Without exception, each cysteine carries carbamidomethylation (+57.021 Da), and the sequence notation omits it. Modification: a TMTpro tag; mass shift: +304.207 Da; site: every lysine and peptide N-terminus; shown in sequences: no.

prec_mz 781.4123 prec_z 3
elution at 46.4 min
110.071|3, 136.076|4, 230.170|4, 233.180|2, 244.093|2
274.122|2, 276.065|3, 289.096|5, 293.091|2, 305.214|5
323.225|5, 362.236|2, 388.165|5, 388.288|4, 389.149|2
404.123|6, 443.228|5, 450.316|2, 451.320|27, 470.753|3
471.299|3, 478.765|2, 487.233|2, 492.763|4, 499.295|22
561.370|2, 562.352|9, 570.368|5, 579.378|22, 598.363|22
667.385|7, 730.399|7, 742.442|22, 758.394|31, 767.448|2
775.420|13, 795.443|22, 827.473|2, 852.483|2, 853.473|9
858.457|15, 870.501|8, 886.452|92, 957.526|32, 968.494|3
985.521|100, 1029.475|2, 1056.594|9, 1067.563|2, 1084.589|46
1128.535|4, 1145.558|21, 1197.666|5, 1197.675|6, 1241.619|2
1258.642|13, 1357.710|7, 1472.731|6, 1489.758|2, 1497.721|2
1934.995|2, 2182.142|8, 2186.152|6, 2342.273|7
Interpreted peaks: 110.071 imm H | 136.076 imm Y | 244.093 int DQ | 274.122 int IC | 276.065 int CD | 289.096 int CQ | 305.214 intact tag | 362.236 b1 | 388.165 int VCQ | 389.149 int ICD | 404.123 int CDQ | 451.320 y1 | 471.299 a2 | 487.233 int VCQV | 499.295 b2 | 561.370 y2-H2O | 562.352 y2-NH3 | 570.368 a3 | 579.378 y2 | 598.363 b3 | 730.399 a4 | 742.442 y3 | 758.394 b4 | 853.473 y4-NH3 | 858.457 a5 | 870.501 y4 | 886.452 b5 | 957.526 a6 | 968.494 b6-NH3 | 985.521 b6 | 1056.594 a7 | 1067.563 b7-NH3 | 1084.589 b7 | 1128.535 y6-NH3 | 1145.558 y6 | 1197.675 b8 | 1241.619 y7-NH3 | 1258.642 y7 | 1357.710 b9 | 1472.731 b10
Ranked matches:
* GHVCQVVICDQYQK, probability 0.99
Modified residues: only the fixed ones | Precursor error: -0.7 ppm | Cleavages seen: 13 of 13

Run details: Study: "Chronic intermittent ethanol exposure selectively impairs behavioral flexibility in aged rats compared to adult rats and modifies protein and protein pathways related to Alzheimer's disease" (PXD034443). Sample origin: Rattus norvegicus. Sample conditions: material: hippocampus; time: aged (70 weeks old at start); tmt mix: ethanol gavage and water gavage rats; fraction: 3. The digest was prepared with trypsin. The instrument was Q Exactive HF.